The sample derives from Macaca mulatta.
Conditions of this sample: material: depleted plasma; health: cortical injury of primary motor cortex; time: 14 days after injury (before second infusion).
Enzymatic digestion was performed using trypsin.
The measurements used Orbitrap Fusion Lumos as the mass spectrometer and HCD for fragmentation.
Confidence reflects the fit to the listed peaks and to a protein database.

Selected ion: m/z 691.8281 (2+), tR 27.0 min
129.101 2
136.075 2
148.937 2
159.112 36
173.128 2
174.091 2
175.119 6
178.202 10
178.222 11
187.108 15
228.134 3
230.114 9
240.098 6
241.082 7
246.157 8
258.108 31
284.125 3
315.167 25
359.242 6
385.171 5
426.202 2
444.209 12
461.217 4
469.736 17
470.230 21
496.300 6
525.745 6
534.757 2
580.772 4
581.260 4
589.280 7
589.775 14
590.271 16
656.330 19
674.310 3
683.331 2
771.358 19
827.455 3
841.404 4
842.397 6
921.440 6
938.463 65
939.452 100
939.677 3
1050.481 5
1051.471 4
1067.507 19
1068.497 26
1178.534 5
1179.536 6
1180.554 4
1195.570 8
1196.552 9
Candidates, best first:
  SVQEPAN[Deamidated]C[Carbamidomethyl]HLAR - 99%
Modified residues: deamidation on N7 and carbamidomethylation on C8 | Formula: C56H91N19O20S | Monoisotopic mass: 1381.6408 Da | Backbone bonds with an ion: 10 of 11 | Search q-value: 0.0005 | Source protein: Serotransferrin (TF, F7DHR8) | Location: 589-600 | Organism: Macaca mulatta
Annotated peaks:
a(2): 159.112
y(1): 175.119
b(2): 187.108
VQ internal: 228.134
QE-CO internal: 230.114
QE-H2O internal: 240.098
y(2): 246.157
QE internal: 258.108
PAN[Deamidated] internal: 284.125
b(3): 315.167
y(3): 359.242
b(4)-H2O: 426.202
b(4): 444.209
y(8)^2: 470.230
y(4): 496.300
y(9)-H2O^2: 525.745
y(9)^2: 534.757
y(10)-H2O^2: 589.775
y(10)-NH3^2: 590.271
y(5): 656.330
y(6): 771.358
y(7): 842.397
y(8): 939.452
y(9)-H2O: 1050.481
y(9)-NH3: 1051.471
y(9): 1068.497
y(10)-H2O: 1178.534
y(10)-NH3: 1179.536
y(10): 1196.552